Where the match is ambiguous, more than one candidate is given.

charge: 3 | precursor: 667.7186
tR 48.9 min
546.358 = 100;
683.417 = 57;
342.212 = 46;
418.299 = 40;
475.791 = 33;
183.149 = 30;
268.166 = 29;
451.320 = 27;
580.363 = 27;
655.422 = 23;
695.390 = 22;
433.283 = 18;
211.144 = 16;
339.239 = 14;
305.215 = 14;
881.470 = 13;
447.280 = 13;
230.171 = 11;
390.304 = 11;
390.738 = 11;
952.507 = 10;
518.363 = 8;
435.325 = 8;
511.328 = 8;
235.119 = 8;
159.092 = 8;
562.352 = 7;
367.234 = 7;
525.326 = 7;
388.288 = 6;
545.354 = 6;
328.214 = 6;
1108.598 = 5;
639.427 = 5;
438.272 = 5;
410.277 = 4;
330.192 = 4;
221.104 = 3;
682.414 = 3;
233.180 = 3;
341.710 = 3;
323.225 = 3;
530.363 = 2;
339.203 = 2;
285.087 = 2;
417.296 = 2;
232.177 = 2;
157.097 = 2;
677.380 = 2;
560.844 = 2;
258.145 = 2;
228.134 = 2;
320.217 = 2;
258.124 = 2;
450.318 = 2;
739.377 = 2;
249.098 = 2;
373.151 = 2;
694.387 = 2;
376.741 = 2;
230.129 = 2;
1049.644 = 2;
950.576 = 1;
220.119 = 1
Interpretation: [+304.2071]-LQHPLGVAWDEK[+304.2071]
Match confidence: 0.99
Alternative assignments: none
Chemical formula: C80[13C]14H147N19[15N]4O24; Calculated mass: 2000.1340 Da; Bonds covered: 11 of 11; Source protein: NHL repeat containing 2 (Nhlrc2, A0ABK0M4I3); Taxon: Rattus norvegicus
Fragment ions: 157.097 -> int. GV; 159.092 -> imm. W; 183.149 -> int. PL-CO; 211.144 -> int. PL; 228.134 -> int. GVA; 230.129 -> int. AW-CO; 235.119 -> int. HP; 258.124 -> int. AW; 268.166 -> int. PLG; 305.215 -> tag ion; 342.212 -> b_3++; 367.234 -> int. PLGV; 373.151 -> int. AWD; 390.304 -> a_1+; 390.738 -> b_4++; 418.299 -> b_1+; 438.272 -> b_5-H2O++; 447.280 -> b_5++; 451.320 -> y_1+; 475.791 -> b_6++; 518.363 -> a_2+; 525.326 -> b_7++; 546.358 -> b_2+; 560.844 -> b_8++; 562.352 -> y_2-H2O+; 580.363 -> y_2+; 655.422 -> a_3+; 677.380 -> y_3-H2O+; 683.417 -> b_3+; 695.390 -> y_3+; 881.470 -> y_4+; 950.576 -> b_6+; 952.507 -> y_5+; 1049.644 -> b_7+; 1108.598 -> y_7+

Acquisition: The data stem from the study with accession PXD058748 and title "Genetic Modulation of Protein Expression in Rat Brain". Organism of origin: Rattus norvegicus. Experimental condition: material: whole brain. The enzyme used for digestion was trypsin. Spectra were acquired by HCD fragmentation; the instrument was Orbitrap Fusion.